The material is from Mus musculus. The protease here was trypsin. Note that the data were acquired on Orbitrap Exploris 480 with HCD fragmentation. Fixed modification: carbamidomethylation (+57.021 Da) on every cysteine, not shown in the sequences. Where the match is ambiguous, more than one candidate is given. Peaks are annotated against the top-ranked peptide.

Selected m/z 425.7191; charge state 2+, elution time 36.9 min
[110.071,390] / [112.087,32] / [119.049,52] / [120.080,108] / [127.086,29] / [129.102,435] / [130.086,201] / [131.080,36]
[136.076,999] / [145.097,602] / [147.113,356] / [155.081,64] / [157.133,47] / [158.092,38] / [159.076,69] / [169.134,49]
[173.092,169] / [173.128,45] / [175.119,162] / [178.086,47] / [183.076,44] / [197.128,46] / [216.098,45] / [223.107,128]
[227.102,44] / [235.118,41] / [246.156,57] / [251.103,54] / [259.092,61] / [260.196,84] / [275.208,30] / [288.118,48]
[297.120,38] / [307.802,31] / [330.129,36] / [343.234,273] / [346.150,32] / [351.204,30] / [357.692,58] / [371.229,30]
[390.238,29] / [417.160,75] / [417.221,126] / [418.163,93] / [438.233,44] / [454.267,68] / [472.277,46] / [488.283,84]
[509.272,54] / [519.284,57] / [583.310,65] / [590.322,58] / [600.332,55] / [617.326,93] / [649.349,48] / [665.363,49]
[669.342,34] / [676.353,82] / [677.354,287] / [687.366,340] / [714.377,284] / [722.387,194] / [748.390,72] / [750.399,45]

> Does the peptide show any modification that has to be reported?
No reportable modification.

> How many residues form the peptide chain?
7 amino acid residues.

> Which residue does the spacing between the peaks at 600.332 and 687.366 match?
Observed 87.034, residue mass 87.032, matched to serine (S).

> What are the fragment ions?
136.076: immonium Y, 129.102: y1-H2O, 147.113: y1, 687.366: y6, 343.234: y3, 130.086: y1-NH3, 223.107: a2, 454.267: y4-H2O, 583.310: y5-NH3, 600.332: y5, 251.103: b2, 472.277: y4

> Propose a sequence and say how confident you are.
#1 YSQEPVK, confident, 99%

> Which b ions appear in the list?
b2.

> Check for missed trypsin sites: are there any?
Count: 0.

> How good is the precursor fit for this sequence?
Error in ppm: +0.5 (calculated m/z 425.7189).